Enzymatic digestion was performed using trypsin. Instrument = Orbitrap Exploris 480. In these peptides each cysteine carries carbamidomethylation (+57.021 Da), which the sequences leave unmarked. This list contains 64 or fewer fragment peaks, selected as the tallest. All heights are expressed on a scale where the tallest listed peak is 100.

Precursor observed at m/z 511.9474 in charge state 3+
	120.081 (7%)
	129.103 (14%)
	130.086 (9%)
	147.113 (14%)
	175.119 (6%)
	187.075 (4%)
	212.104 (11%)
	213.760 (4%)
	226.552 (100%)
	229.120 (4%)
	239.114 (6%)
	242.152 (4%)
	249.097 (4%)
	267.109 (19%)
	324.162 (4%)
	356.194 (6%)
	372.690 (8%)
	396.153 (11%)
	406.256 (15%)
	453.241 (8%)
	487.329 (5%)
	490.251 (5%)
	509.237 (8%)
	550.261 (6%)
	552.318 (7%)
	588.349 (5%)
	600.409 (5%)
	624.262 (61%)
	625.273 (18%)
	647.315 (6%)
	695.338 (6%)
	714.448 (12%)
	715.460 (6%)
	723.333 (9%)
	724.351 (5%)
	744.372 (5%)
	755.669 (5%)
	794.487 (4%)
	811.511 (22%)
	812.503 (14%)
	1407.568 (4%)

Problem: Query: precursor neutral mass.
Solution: Applying (m/z − 1.00728) × 3 yields 1532.820 Da.

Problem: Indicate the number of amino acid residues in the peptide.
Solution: A total of 13 residues.

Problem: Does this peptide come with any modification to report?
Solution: No, none to report.

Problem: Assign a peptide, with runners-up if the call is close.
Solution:
1. HEELDVPNLQVIK (0.99)

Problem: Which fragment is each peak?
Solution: 129.103: y1-H2O+, 130.086: y1-NH3+, 147.113: y1+, 212.104: internal-PN, 229.120: internal-LD, 239.114: a2+, 242.152: internal-LQ, 249.097: b2-H2O+, 267.109: b2+, 356.194: internal-NLQ, 396.153: b3+, 406.256: y7++, 487.329: y4+, 509.237: b4+, 552.318: internal-PNLQV, 600.409: y5+, 624.262: b5+, 695.338: a6+, 714.448: y6+, 723.333: b6+, 811.511: y7+

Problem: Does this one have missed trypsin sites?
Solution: Zero missed sites.

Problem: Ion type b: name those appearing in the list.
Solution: b2, b3, b4, b5 and b6.